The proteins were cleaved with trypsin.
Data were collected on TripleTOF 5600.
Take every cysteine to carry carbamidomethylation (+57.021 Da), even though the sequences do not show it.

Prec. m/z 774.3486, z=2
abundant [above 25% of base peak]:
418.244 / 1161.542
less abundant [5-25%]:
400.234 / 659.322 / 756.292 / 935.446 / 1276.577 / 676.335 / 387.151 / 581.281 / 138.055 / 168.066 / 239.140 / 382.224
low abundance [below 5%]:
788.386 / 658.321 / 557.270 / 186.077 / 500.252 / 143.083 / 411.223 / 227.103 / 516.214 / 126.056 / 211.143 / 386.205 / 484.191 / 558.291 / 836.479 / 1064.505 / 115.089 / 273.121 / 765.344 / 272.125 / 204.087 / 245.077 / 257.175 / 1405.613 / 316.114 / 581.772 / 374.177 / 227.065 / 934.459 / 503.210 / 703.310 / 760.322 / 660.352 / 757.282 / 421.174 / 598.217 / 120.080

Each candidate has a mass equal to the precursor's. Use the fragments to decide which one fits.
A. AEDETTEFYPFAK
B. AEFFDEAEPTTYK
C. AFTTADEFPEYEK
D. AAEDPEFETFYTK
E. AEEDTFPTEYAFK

D

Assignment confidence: 0.99
Fragment annotation: 120.080 F immonium, 143.083 b2, 272.125 b3, 316.114 int(AED), 387.151 b4, 411.223 y3, 558.291 y4, 581.281 y9++, 703.310 y11++, 760.322 b7, 765.344 precursor-H2O++, 788.386 y6, 935.446 y7, 1064.505 y8, 1161.542 y9, 1276.577 y10, 1405.613 y11